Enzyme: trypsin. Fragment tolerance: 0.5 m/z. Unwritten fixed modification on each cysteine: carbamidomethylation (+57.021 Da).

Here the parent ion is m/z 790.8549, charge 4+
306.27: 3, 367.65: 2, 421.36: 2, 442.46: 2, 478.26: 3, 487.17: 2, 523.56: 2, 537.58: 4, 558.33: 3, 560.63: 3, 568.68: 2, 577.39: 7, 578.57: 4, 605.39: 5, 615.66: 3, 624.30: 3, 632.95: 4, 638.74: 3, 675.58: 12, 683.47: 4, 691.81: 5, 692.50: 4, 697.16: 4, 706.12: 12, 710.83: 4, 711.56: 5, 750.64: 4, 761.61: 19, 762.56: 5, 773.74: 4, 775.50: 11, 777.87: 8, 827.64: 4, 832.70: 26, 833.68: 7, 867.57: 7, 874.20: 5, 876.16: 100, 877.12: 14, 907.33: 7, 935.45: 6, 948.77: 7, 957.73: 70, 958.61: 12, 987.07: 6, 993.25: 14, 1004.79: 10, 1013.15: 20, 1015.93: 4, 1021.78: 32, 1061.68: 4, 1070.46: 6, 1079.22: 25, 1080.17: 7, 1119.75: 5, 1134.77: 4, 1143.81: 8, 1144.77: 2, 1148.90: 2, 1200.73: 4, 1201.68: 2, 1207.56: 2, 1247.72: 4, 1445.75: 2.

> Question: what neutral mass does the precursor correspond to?
Neutral mass = 4 × (m/z − 1.00728) = 3159.390 Da.

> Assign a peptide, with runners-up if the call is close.
ALKEYGVNEDQYSNEDEMFQLVHDMR
ID confidence: confident, 99%

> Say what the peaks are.
y2 +MR 306.27; y4 +HD 558.33; y11^2 710.83; y12^2 +E 775.50; y13^2 +N 832.70; y14^2 +S 876.16; y15^2 +Y 957.73; y16^2 +Q 1021.78; y17^2 +D 1079.22; y18^2 +E 1143.81; y19^2 +N 1200.73; b5 605.39; b7 +GV 761.61; b9 +NE 1004.79; b11 +DQ 1247.72; b11^2 624.30; b12^2 +Y 706.12; b17^2 993.25; b7+i 762.56